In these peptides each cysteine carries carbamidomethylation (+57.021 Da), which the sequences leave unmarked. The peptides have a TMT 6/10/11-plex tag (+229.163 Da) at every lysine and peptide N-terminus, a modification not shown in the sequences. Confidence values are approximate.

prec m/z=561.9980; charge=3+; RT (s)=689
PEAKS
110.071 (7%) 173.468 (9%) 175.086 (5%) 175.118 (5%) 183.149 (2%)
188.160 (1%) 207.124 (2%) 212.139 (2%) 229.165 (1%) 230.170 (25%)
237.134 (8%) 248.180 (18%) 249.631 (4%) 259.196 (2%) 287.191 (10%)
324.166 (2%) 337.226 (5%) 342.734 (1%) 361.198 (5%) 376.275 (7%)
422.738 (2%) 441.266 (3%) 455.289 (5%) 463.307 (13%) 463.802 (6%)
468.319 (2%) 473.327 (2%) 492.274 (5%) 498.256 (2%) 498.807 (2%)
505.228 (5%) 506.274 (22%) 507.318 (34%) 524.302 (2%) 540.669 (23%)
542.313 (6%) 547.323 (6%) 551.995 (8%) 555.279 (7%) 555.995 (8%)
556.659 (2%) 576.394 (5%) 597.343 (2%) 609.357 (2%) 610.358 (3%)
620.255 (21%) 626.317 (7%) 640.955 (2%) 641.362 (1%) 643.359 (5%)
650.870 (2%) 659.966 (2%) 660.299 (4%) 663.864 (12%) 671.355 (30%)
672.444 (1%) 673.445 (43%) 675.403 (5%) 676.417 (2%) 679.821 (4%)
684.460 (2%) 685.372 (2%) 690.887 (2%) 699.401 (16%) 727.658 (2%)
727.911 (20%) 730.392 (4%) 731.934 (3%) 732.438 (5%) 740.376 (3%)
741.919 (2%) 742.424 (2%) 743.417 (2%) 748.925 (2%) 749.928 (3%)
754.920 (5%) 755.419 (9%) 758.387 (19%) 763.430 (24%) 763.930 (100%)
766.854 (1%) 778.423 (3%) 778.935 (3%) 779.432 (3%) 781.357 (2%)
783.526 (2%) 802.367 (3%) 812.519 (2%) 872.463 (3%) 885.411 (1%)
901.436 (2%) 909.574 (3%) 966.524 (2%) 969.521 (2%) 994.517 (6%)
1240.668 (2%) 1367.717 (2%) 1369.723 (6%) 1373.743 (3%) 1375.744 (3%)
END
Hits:
1. GPGTESPRPLSK 99%
Modified residues: only the fixed ones | Calculated monoisotopic mass: 1682.9721 Da | Bonds covered: 10 of 11 | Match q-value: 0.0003 | Protein match: Uncharacterized protein (CTHT_0055160, G0SBX7) | Position in protein: 34-45 | Protein's organism: Chaetomium thermophilum | Precursor neutral mass: 1682.972 Da
Peaks accounted for:
* 230.170 = intact tag
* 259.196 = a1
* 287.191 = b1
* 337.226 = y4^2
* 376.275 = y1
* 441.266 = b3
* 455.289 = y6-NH3^2
* 463.307 = y2
* 463.802 = y6^2
* 498.807 = y7-NH3^2
* 506.274 = b8^2
* 507.318 = y7^2
* 524.302 = b4-H2O
* 542.313 = b4
* 555.995 = parent-H2O^3
* 576.394 = y3
* 643.359 = a5
* 650.870 = y10^2
* 671.355 = b5
* 673.445 = y4
* 690.887 = y11-NH3^2
* 699.401 = y11^2
* 730.392 = a6
* 740.376 = b6-H2O
* 758.387 = b6
* 812.519 = y5-NH3
* 909.574 = y6-NH3
* 994.517 = b8-NH3

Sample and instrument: Sample species: Thermochaetoides thermophila. Protein digestion was performed with trypsin. Instrument and fragmentation method: Q Exactive Plus, HCD.